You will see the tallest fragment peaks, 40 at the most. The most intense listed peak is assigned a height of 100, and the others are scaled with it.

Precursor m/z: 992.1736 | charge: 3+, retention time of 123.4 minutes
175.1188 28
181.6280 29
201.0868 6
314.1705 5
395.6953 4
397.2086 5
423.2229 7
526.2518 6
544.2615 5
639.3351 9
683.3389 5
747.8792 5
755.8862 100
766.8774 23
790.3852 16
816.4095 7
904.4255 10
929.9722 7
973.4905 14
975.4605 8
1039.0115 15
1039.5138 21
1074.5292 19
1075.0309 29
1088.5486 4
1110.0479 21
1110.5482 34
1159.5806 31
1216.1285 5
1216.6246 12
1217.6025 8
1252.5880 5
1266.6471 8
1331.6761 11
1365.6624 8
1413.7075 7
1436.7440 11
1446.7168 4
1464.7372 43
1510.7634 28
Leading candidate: unidentified
Neutral mass: 2973.499 Da

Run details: Sample: Cricetulus griseus. Conditions of this sample: strain: CHO-K1GS (non-antibody producing); material: cell pellet; medium: CD FortiCHO with 4 mM L-glutamine; treatment: cycloheximide before harvest; dose: 100 µg/ml for 5 min; time: 96 h (exponential phase). The proteins underwent trypsin digestion. The spectra come from Orbitrap Eclipse, and fragmentation was by HCD.